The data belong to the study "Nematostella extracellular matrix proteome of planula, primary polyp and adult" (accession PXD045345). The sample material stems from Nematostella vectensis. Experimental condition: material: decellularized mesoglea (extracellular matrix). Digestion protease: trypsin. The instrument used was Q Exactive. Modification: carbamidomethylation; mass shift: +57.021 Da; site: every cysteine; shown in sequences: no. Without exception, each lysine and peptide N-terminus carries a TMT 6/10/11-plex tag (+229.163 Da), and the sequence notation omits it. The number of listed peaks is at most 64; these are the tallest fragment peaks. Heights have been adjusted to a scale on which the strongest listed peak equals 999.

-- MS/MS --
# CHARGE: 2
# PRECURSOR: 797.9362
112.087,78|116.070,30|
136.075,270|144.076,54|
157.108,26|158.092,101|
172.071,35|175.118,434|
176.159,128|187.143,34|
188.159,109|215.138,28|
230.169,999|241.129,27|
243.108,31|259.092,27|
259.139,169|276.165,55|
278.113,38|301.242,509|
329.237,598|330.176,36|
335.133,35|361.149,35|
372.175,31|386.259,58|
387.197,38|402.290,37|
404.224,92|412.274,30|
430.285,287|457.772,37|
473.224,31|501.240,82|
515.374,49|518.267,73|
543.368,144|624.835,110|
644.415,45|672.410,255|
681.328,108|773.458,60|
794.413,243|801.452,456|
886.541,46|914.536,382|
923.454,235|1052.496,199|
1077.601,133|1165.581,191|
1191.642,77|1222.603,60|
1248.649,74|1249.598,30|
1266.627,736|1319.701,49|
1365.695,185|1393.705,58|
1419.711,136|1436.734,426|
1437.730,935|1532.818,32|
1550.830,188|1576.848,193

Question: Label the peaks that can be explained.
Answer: y1 at 175.118 | y2 at 276.165 | y4 at 404.224 | y5 at 518.267 | y6 at 681.328 | y7 at 794.413 | y8 at 923.454 | y9 at 1052.496 | y10 at 1165.581 | y11 at 1266.627 | b1 at 329.237 | b2 at 430.285 | b3 at 543.368 | b4 at 672.410 | b5 at 801.452 | b6 at 914.536 | b7 at 1077.601 | b8 at 1191.642 | b10 at 1319.701 | y1-18 at 157.108 | y1-17 at 158.092 | y2-17 at 259.139 | y3-17 at 330.176 | y4-17 at 387.197 | y5-17 at 501.240 | y11-17 at 1249.598 | b2-18 at 412.274 | a1 at 301.242 | a2 at 402.290 | a3 at 515.374 | a4 at 644.415 | a5 at 773.458 | a6 at 886.541 | int. NG-28 at 144.076 | int. NG at 172.071 | int. TL-28 at 187.143 | int. TL at 215.138 | int. NGA at 243.108 | int. EE at 259.092 | int. YN at 278.113 | int. YNG at 335.133 | int. LEE at 372.175 | int. TLEE at 473.224 | imm(R-17) at 112.087 | imm(Y) at 136.075 | intact tag at 230.169

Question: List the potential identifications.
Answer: VTLEELYNGATR
Posterior probability: 99%
Close rivals: none close

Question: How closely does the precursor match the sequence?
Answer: Using the theoretical m/z of 797.9355, one obtains an error of +0.8 ppm.

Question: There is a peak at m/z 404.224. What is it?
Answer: m/z 404.224 is y4: the last 4 residues (GATR), charge 1+.

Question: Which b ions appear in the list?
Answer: b1, b2, b3, b4, b5, b6, b7, b8 and b10.

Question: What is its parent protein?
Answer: DnaJ homolog subfamily A member 1 (NEMVEDRAFT_v1g241689, A7RZ26), residues 114 to 125.